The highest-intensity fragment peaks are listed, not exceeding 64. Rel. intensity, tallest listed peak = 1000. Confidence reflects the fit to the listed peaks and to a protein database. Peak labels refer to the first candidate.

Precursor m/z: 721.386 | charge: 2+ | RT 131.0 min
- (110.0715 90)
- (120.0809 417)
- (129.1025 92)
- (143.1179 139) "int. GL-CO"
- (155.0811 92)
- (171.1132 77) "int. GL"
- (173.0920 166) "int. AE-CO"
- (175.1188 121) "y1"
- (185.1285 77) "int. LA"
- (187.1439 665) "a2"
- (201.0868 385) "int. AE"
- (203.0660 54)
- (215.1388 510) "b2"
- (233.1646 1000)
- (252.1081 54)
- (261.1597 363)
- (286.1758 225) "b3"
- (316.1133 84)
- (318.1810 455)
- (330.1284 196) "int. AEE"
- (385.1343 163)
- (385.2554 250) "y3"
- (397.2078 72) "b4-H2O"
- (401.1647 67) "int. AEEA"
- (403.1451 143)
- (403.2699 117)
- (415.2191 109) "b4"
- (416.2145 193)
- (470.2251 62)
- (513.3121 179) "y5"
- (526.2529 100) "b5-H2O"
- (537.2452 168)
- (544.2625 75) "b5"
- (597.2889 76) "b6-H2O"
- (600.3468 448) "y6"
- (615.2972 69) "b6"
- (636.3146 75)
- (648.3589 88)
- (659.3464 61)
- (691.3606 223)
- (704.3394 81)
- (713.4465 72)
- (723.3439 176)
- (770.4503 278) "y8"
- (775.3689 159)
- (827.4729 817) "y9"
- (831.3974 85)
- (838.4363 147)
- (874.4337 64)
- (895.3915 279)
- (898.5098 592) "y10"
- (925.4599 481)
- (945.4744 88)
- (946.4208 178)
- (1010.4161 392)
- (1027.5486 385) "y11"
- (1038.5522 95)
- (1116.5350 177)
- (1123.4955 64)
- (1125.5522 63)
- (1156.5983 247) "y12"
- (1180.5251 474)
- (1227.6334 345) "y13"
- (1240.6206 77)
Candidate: TLAEEAGGLSGAPLR
Reliability: 99%
Modified residues: none | Elemental formula: C61H104N18O22 | Calculated mass: 1440.7573 Da | Bonds covered: 10 of 14 | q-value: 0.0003 | Order not fixed by the main ion series: T1-L2, G8-L9, G11-A12, P13-L14

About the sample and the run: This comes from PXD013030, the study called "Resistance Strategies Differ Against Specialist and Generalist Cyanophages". Sample conditions: organism: Synechococcus; treatment: cyanophage infection. Proteins were cut into peptides with trypsin. These are HCD spectra acquired on Q Exactive.